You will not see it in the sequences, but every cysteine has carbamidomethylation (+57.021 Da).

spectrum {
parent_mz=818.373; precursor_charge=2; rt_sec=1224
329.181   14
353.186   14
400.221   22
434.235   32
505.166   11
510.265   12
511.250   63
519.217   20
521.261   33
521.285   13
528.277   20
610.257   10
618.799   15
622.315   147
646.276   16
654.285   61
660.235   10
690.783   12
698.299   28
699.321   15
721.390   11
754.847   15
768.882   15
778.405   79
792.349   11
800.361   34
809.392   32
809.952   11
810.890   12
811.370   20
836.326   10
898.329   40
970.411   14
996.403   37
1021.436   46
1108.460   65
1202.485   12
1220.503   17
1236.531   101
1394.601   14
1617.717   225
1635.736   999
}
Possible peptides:
1. QLSAQSY[+79.9663]GVTSSTAR 99%
Calculated mass: 1634.7301 Da
Explained intensity: 76%
Protein match: Nuclear pore complex protein Nup153 (NUP153, P49790)
Location: 295-309
Taxon: Homo sapiens
Order not shown by the fragments: Q1-L2, S12-R15
Annotation:
1635.736 precursor
622.315 y6
1236.531 y11
778.405 y8
1108.460 y10
511.250 b5-NH3
654.285 y12++
1021.436 y9
898.329 b8-NH3
996.403 b9-H2O
521.261 y5
434.235 y4
400.221 b4
528.277 b5
1394.601 y13
329.181 b3
1202.485 b11
510.265 b5-H2O
721.390 y7
610.257 y11-NH3++

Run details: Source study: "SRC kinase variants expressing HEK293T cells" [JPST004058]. The material is from Homo sapiens. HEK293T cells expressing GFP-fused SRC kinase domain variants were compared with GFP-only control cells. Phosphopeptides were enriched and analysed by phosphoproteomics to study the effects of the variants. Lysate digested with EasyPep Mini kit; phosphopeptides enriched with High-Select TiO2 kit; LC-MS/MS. Sample conditions: strain: HEK293T; material: cell lysate; extract: TiO2 phosphopeptide enrichment. Protein digestion was performed with trypsin.